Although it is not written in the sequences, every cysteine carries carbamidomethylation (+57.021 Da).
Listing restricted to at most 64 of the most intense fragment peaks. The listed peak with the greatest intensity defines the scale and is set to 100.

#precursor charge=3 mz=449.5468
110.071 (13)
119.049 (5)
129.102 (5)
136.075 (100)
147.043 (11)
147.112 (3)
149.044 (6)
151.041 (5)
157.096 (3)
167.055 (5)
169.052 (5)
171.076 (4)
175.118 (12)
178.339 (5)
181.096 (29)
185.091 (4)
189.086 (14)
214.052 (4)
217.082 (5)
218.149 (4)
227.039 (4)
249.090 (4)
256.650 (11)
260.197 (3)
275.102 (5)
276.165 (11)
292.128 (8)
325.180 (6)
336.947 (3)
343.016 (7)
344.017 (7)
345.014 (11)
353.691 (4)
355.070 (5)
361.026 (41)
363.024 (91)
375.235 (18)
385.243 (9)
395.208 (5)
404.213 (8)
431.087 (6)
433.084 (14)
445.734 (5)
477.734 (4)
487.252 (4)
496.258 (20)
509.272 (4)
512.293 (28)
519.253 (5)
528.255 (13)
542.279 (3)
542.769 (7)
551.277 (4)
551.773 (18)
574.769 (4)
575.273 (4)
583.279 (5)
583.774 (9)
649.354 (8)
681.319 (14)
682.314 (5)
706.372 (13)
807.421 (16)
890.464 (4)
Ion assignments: 110.071: imm(H); 136.075: imm(Y); 175.118: y1; 249.090: int(TM[Oxidation]); 256.650: y4²⁺; 275.102: b2-NH3; 276.165: y2; 292.128: b2; 325.180: y5²⁺; 353.691: y6²⁺; 375.235: y3; 395.208: y7-H2O²⁺; 404.213: y7²⁺; 445.734: y8-CH4SO²⁺; 477.734: y8²⁺; 496.258: y9-CH4SO²⁺; 512.293: y4; 519.253: y9-H2O²⁺; 528.255: y9²⁺; 583.279: y10-H2O²⁺; 583.774: y10-NH3²⁺; 649.354: y5; 706.372: y6; 807.421: y7
Ranking: {"YQTM[Oxidation]TGHHVTR": "99%"}
Modified residues: oxidation on M4 | Calculated monoisotopic mass: 1345.6197 Da | Intensity explained: 46% | Backbone bonds with an ion: 9 of 10 | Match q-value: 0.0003 | Precursor neutral mass: 1345.619 Da | Stretches of unproven order: Y1-Q2

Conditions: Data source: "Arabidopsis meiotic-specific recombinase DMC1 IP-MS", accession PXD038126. Sample origin: Arabidopsis thaliana. Sample conditions: treatment: anti-FLAG immunoprecipitation. The digest was prepared with trypsin. Spectra were acquired by HCD fragmentation; the instrument was Orbitrap Fusion Lumos.